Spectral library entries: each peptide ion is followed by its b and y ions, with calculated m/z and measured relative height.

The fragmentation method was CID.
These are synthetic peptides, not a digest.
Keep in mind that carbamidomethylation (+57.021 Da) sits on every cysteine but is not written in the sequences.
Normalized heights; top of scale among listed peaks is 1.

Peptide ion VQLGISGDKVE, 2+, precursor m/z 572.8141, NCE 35
228.134,0.47 (b2)
247.129,0.08 (y2)
341.218,0.23 (b3)
375.224,0.06 (y3)
398.240,0.09 (b4)
449.753,0.03 (b9^2)
459.251,0.09 (y9^2)
490.251,0.11 (y4)
499.287,0.38 (b10^2)
511.324,0.46 (b5)
523.280,0.11 (y10^2)
547.272,0.34 (y5)
598.356,0.09 (b6)
634.304,1.00 (y6)
655.377,0.02 (b7)
747.388,0.13 (y7)
770.404,0.10 (b8)
804.410,0.67 (y8)
898.499,0.24 (b9)
917.494,0.96 (y9)
997.568,0.46 (b10)

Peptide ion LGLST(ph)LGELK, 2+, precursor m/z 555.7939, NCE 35
171.113,0.08 (b2)
260.197,0.37 (y2)
280.176,0.02 (y5^2)
284.197,0.33 (b3)
370.683,0.02 (y6^2)
371.229,0.15 (b4)
389.239,0.08 (y3)
414.199,0.03 (y7^2)
446.261,0.98 (y4)
470.741,1.00 (y8^2)
499.252,0.29 (y9^2)
559.345,0.07 (y5)
665.327,0.05 (b6)
722.348,0.06 (b7)
740.359,0.24 (y6)
827.391,0.87 (y7)
851.391,0.09 (b8)
940.475,0.21 (y8)
964.475,0.09 (b9)
997.497,0.39 (y9)

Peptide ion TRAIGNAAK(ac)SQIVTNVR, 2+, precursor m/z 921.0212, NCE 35
274.187,0.04 (y2)
329.193,0.17 (b3)
378.212,0.04 (b8^2)
388.230,0.24 (y3)
442.277,0.21 (b4)
458.764,0.21 (y8^2)
489.278,0.31 (y4)
499.299,0.19 (b5)
543.817,0.06 (y9^2)
570.810,0.19 (b11^2)
579.336,0.06 (y10^2)
588.346,0.84 (y5)
613.342,0.26 (b6)
614.854,0.34 (y11^2)
627.352,0.42 (b12^2)
671.875,0.09 (y12^2)
676.886,0.16 (b13^2)
684.379,0.46 (b7)
700.386,0.03 (y13^2)
701.430,0.44 (y6)
727.410,0.46 (b14^2)
755.416,0.23 (b8)
756.928,0.08 (y14^2)
784.431,0.15 (b15^2)
792.447,0.11 (y15^2)
829.489,0.39 (y7)
833.965,0.29 (b16^2)
870.497,0.55 (y16^2)
916.521,0.25 (y8)
1012.553,0.08 (b10)
1086.627,0.46 (y9)
1140.612,0.58 (b11)
1157.664,1.00 (y10)
1228.701,0.81 (y11)
1253.696,0.61 (b12)
1342.744,0.43 (y12)
1352.765,0.72 (b13)
1399.765,0.99 (y13)
1453.812,0.25 (b14)
1512.849,0.34 (y14)
1567.855,0.31 (b15)
1583.886,0.55 (y15)
1666.923,0.69 (b16)

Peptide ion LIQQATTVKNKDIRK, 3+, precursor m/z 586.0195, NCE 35
227.175,0.04 (b2)
355.234,0.02 (b3)
387.235,0.01 (y6^2)
416.298,0.13 (y3)
451.283,0.02 (y7^2)
483.293,0.01 (b4)
500.817,0.02 (y8^2)
531.325,0.03 (y4)
549.319,0.02 (b10^2)
551.341,0.02 (y9^2)
554.330,0.05 (b5)
601.864,0.07 (y10^2)
637.383,0.15 (y11^2)
670.880,0.15 (b12^2)
701.412,0.18 (y12^2)
756.425,0.32 (b7)
765.442,1.00 (y13^2)
773.463,0.01 (y6)
805.473,0.02 (b14^2)
821.984,0.07 (y14^2)
1097.631,0.02 (b10)